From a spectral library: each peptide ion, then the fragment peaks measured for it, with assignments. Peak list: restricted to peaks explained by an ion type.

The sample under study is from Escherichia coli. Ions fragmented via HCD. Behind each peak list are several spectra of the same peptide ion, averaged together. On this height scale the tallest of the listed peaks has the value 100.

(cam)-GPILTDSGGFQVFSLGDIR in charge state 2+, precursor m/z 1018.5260
143.120 : 14 int LG-CO | 171.113 : 9 int LG | 175.121 : 19 y1 | 184.109 : 16 a2 | 211.145 : 10 int PI
212.105 : 35 b2 | 288.206 : 100 y2 | 297.195 : 35 a3 | 325.189 : 70 b3 | 410.284 : 12 a4
438.274 : 11 b4 | 460.255 : 11 y4 | 573.330 : 9 y5 | 660.371 : 24 y6 | 807.445 : 29 y7
1238.647 : 11 y11 | 1295.685 : 24 y12 | 1296.670 : 12 y12 iso1 | 1382.701 : 24 y13 | 1497.743 : 26 y14
1598.787 : 48 y15 | 1711.862 : 25 y16
Reliability: confident